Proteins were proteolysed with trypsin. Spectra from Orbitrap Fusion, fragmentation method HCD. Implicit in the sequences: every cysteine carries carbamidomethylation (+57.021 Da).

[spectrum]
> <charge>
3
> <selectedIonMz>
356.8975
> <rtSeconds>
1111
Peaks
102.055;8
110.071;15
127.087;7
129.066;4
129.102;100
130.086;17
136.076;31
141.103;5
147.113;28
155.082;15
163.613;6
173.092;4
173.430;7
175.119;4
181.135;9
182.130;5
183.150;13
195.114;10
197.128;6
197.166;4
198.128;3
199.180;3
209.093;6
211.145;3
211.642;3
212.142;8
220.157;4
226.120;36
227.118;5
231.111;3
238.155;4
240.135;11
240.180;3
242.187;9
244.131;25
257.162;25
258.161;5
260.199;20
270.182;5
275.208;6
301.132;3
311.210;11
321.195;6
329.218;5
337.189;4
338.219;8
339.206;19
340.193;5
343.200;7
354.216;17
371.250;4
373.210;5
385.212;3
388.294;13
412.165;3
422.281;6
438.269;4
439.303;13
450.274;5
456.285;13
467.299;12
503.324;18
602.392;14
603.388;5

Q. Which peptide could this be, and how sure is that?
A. KAGPIVDKIK, probability 99%

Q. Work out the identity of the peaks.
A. 129.102: y1-H2O | 226.120: internal AGP | 147.113: y1 | 257.162: b3 | 260.199: y2 | 339.206: internal AGPI | 503.324: y4 | 354.216: b4 | 130.086: y1-NH3 | 602.392: y5 | 388.294: y3 | 439.303: a5 | 456.285: internal IVDK | 467.299: b5 | 240.135: b3-NH3 | 242.187: y2-H2O | 343.200: internal VDK | 450.274: b5-NH3 | 182.130: b2-H2O | 337.189: b4-NH3

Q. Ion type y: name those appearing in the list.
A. y1, y2, y3, y4 and y5.

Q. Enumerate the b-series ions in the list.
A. b3, b4 and b5.